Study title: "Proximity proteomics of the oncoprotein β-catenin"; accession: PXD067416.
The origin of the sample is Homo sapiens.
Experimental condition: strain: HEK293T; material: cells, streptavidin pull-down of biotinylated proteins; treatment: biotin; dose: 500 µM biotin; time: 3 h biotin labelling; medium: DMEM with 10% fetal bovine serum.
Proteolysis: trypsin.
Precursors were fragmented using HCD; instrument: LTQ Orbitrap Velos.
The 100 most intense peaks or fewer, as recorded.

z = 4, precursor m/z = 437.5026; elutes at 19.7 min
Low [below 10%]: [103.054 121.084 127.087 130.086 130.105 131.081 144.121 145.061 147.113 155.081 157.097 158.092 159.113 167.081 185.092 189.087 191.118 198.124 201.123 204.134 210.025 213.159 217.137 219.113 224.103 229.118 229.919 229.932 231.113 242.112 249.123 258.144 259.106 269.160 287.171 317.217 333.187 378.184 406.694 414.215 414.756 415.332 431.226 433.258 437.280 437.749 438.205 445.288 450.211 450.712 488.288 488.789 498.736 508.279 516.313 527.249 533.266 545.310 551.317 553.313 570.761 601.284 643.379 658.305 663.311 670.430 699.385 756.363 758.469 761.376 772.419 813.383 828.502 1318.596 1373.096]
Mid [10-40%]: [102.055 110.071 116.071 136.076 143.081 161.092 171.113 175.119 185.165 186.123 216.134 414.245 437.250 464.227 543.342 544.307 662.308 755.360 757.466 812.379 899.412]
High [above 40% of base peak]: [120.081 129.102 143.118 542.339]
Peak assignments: 102.06 -> imm E; 120.08 -> imm F; 121.08 -> imm F isotope; 129.10 -> y1-H2O; 130.09 -> y1-NH3; 130.11 -> y1-H2O isotope; 147.11 -> y1; 161.09 -> a2; 189.09 -> b2; 269.16 -> TGK-H2O internal; 287.17 -> TGK internal; 414.76 -> y8^2; 431.23 -> b5; 445.29 -> y4; 488.29 -> y9^2; 488.79 -> y9^2 isotope; 516.31 -> a6; 542.34 -> y5; 543.34 -> y5 isotope; 544.31 -> b6; 545.31 -> b6 isotope; 643.38 -> b7; 670.43 -> y6; 757.47 -> y7; 758.47 -> y7 isotope; 772.42 -> b8; 828.50 -> y8
Assignment: STGKGIVEFASKPAARK
Estimated probability: 99%
Competing matches: -
PTMs: none | Formula: C77H131N23O23 | Monoisotopic mass: 1745.9788 Da | Share of listed intensity explained: 38% | Backbone bonds with an ion: 11 of 16 | Measured neutral mass: 1745.981 Da | Residues the ladder does not order: S1-T2, G3-G5, A14-R16